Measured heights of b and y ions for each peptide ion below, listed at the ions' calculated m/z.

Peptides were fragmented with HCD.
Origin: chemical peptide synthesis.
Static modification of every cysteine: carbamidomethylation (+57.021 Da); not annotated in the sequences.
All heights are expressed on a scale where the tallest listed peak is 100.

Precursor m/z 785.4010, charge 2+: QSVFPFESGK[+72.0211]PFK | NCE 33
<pre>
147.113;7% [y1]
216.098;21% [b2]
294.181;5% [y2]
315.166;33% [b3]
391.234;34% [y3]
462.235;3% [b4]
506.261;1% [y8^2]
554.787;17% [y9^2]
591.350;5% [y4]
628.322;4% [y10^2]
648.372;7% [y5]
735.404;19% [y6]
864.446;17% [y7]
1011.515;17% [y8]
1108.567;100% [y9]
1255.636;30% [y10]
1354.704;8% [y11]
1441.736;3% [y12]
</pre>

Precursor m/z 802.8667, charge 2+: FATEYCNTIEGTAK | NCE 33
<pre>
147.113;17% [y1]
218.150;19% [y2]
219.113;72% [b2]
319.198;7% [y3]
320.160;27% [b3]
376.219;51% [y4]
449.203;10% [b4]
497.237;7% [y9^2]
505.262;53% [y5]
578.769;9% [y10^2]
618.346;30% [y6]
719.393;28% [y7]
833.436;55% [y8]
993.467;89% [y9]
1156.530;100% [y10]
1285.573;38% [y11]
1386.621;33% [y12]
1457.658;7% [y13]
</pre>

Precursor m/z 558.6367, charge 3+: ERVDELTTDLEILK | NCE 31
<pre>
147.113;96% [y1]
187.144;15% [y3^2]
260.197;23% [y2]
286.151;7% [b2]
315.148;9% [b5^2]
371.690;1% [b6^2]
373.281;8% [y3]
416.245;7% [y7^2]
422.214;8% [b7^2]
466.769;2% [y8^2]
500.246;23% [b4]
502.324;16% [y4]
615.408;25% [y5]
629.289;100% [b5]
694.880;2% [y12^2]
730.435;32% [y6]
742.373;51% [b6]
831.482;35% [y7]
843.421;8% [b7]
932.530;17% [y8]
944.468;1% [b8]
1045.614;2% [y9]
1059.495;4% [b9]
1301.622;1% [b11]
</pre>

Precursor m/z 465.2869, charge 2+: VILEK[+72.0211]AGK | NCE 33
<pre>
147.113;7% [y1]
204.134;8% [y2]
213.160;24% [b2]
275.171;19% [y3]
326.244;2% [b3]
359.211;3% [y6^2]
475.287;30% [y4]
604.330;26% [y5]
717.414;100% [y6]
830.498;14% [y7]
</pre>

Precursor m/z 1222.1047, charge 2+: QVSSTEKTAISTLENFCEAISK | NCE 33
<pre>
147.113;44% [y1]
228.134;60% [b2]
234.145;100% [y2]
315.166;12% [b3]
347.229;62% [y3]
418.266;77% [y4]
547.309;18% [y5]
</pre>

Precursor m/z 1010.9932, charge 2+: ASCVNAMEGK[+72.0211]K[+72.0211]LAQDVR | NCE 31
<pre>
159.076;17% [b2]
175.119;81% [y1]
274.187;49% [y2]
389.214;33% [y3]
517.273;24% [y4]
588.310;64% [y5]
644.349;8% [y10^2]
701.394;43% [y6]
745.388;6% [y12^2]
863.339;4% [b8]
1101.626;3% [y8]
1158.648;27% [y9]
1287.690;23% [y10]
1320.592;2% [b11]
1418.731;100% [y11]
1489.768;11% [y12]
1504.713;3% [b13]
1603.811;34% [y13]
1702.879;7% [y14]
</pre>

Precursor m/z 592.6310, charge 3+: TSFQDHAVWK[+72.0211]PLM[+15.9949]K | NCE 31
<pre>
147.113;100% [y1]
189.087;26% [b2]
204.120;2% [y3^2]
294.148;19% [y2]
358.654;1% [b6^2]
394.172;11% [b7^2]
443.706;10% [b8^2]
445.744;13% [y6^2]
464.214;1% [b4]
504.285;55% [y4]
599.326;8% [y9^2]
656.840;12% [y10^2]
704.401;2% [y5]
720.869;4% [y11^2]
787.337;12% [b7]
794.403;12% [y12^2]
815.390;13% [b13^2]
837.919;11% [y13^2]
886.405;11% [b8]
890.480;15% [y6]
989.549;10% [y7]
1060.586;3% [y8]
</pre>

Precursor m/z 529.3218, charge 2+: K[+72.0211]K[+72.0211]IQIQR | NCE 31
<pre>
175.119;27% [y1]
303.178;28% [y2]
321.695;1% [b4^2]
401.239;42% [b2]
416.262;13% [y3]
514.324;15% [b3]
544.320;42% [y4]
642.382;7% [b4]
657.404;100% [y5]
755.466;5% [b5]
857.520;34% [y6]
883.525;2% [b6]
</pre>

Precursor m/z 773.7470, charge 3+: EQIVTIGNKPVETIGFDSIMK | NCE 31
<pre>
147.113;33% [y1]
258.108;100% [b2]
278.153;23% [y2]
297.152;6% [y5^2]
371.193;27% [b3]
470.261;15% [b4]
478.269;20% [y4]
492.280;2% [b9^2]
571.309;1% [b5]
593.296;9% [y5]
668.844;2% [y12^2]
732.892;7% [y13^2]
790.438;3% [b15^2]
797.386;28% [y7]
818.424;10% [y15^2]
855.457;3% [b8]
874.966;9% [y16^2]
910.470;8% [y8]
921.486;2% [b17^2]
925.490;18% [y17^2]
975.024;31% [y18^2]
983.552;3% [b9]
1011.518;15% [y9]
1031.566;25% [y19^2]
1095.596;1% [y20^2]
1140.561;6% [y10]
1239.629;2% [y11]
1308.716;1% [b12]
1336.682;37% [y12]
1579.869;2% [b15]
</pre>

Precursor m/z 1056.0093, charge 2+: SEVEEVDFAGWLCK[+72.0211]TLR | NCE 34
<pre>
175.119;46% [y1]
217.082;100% [b2]
288.203;14% [y2]
316.150;38% [b3]
389.251;18% [y3]
445.193;26% [b4]
574.235;15% [b5]
589.367;13% [y4]
1105.582;18% [y8]
</pre>

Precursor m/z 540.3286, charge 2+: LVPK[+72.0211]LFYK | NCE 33
<pre>
147.113;16% [y1]
213.160;17% [b2]
310.176;11% [y2]
385.726;1% [y5^2]
434.252;100% [y6^2]
457.245;12% [y3]
483.787;2% [y7^2]
570.329;18% [y4]
770.445;14% [y5]
867.497;87% [y6]
</pre>

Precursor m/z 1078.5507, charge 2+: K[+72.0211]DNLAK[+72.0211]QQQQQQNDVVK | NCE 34
<pre>
147.113;29% [y1]
246.181;19% [y2]
316.150;56% [b2]
345.250;13% [y3]
430.193;100% [b3]
460.277;15% [y4]
543.277;40% [b4]
574.320;20% [y5]
614.314;29% [b5]
702.378;29% [y6]
814.430;15% [b6]
830.437;17% [y7]
942.489;22% [b7]
1198.606;26% [b9]
1214.612;14% [y10]
1326.665;26% [b10]
1342.671;23% [y11]
</pre>

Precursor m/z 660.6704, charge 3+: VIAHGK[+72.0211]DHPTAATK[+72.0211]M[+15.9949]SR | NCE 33
<pre>
213.160;58% [b2]
262.151;11% [y2]
421.256;18% [b4]
465.743;18% [b8^2]
525.766;62% [y9^2]
635.831;14% [b12^2]
710.350;19% [y5]
780.378;73% [y13^2]
781.387;51% [y6]
793.420;15% [b7]
848.907;40% [y14^2]
852.424;100% [y7]
884.426;91% [y15^2]
930.479;47% [b8]
953.472;28% [y8]
1050.525;43% [y9]
1187.584;13% [y10]
</pre>

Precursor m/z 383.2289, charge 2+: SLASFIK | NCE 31
<pre>
147.113;100% [y1]
201.123;33% [b2]
260.197;38% [y2]
272.160;1% [b3]
283.171;1% [y5^2]
339.713;2% [y6^2]
359.193;50% [b4]
407.265;46% [y3]
494.297;1% [y4]
506.261;15% [b5]
565.334;98% [y5]
619.345;6% [b6]
678.419;3% [y6]
</pre>